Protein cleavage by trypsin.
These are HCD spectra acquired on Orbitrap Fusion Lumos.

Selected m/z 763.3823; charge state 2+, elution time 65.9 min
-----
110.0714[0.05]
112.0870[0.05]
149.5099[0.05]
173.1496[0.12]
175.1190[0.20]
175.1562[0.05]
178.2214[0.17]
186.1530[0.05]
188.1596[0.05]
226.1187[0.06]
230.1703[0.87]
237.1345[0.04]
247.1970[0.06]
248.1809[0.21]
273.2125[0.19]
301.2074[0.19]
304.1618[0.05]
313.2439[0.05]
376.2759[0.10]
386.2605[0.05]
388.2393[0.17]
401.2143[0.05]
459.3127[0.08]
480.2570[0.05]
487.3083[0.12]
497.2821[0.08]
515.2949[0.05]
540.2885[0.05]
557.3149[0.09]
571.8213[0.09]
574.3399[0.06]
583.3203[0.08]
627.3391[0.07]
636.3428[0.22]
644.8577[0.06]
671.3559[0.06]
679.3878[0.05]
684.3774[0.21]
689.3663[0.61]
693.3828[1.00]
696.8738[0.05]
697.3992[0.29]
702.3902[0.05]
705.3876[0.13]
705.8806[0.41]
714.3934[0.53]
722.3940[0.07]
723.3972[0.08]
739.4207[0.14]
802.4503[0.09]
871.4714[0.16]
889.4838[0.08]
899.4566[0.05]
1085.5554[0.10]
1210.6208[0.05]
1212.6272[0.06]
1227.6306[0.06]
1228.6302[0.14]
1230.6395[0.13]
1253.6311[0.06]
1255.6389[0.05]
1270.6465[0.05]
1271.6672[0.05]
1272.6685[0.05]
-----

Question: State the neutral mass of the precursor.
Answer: Mass (neutral) 1524.750 Da, computed as (m/z − 1.00728) × 2.

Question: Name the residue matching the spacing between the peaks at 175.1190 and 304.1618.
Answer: The spacing comes out at 129.0428. That corresponds to glutamate (E), residue mass 129.0426.

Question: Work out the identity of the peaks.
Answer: 175.1190 is y1 | 304.1618 is y2 | 557.3149 is y4 | 301.2074 is b1 | 388.2393 is b2 | 487.3083 is b3 | 574.3399 is b4 | 689.3663 is b5 | 802.4503 is b6 | 540.2885 is y4-NH3 | 739.4207 is y6-H3PO4 | 671.3559 is b5-H2O | 871.4714 is b7-H3PO4 | 627.3391 is b10-H3PO4²⁺ | 273.2125 is a1 | 459.3127 is a3 | 714.3934 is precursor-H3PO4²⁺ | 112.0870 is Imm-R-NH3 | 230.1703 is cleaved tag

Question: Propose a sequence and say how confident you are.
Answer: (tmt)-ASVSDLS(ph)PRER, almost certain, 99%

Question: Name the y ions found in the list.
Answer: y1, y2 and y4.